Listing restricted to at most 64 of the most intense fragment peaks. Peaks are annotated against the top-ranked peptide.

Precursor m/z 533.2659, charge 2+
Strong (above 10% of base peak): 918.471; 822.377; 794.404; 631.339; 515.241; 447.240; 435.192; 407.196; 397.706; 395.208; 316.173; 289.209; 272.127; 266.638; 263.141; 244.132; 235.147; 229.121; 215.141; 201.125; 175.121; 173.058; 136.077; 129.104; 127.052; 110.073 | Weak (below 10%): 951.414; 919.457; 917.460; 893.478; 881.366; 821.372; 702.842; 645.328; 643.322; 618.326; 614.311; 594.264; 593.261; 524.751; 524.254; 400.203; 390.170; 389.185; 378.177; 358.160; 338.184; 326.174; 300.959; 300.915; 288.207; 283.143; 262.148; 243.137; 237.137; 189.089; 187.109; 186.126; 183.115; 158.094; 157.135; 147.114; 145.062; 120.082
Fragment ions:
mz,ion
175.12,y1
338.18,y2
395.21,y3
266.64,y4(2+)
631.34,y5
316.17,y5(2+)
794.40,y6
397.71,y6(2+)
893.48,y7
447.24,y7(2+)
173.06,b2
272.13,b3
435.19,b4
158.09,y1-NH3
515.24,y4-NH3
614.31,y5-NH3
145.06,a2
244.13,a3
407.20,a4
524.75,precursor-NH3(2+)
235.15,internal-VY-CO
237.14,internal-VH
263.14,internal-VY
400.20,internal-YVH
110.07,immonium H
136.08,immonium Y
Call: GDVYVHGYR
Assignment confidence: almost certain
Modified residues: none | Chemical formula: C48H68N14O14 | Share of listed intensity explained: 71% | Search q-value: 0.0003 | Neutral mass: 1064.517 Da

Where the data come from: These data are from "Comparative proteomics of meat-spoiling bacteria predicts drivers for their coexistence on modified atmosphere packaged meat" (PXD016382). Sample details: material: bacterial cells; medium: meat simulation medium; time: exponential growth phase. The proteins underwent trypsin digestion. Recorded with HCD fragmentation (instrument: Q Exactive HF-X).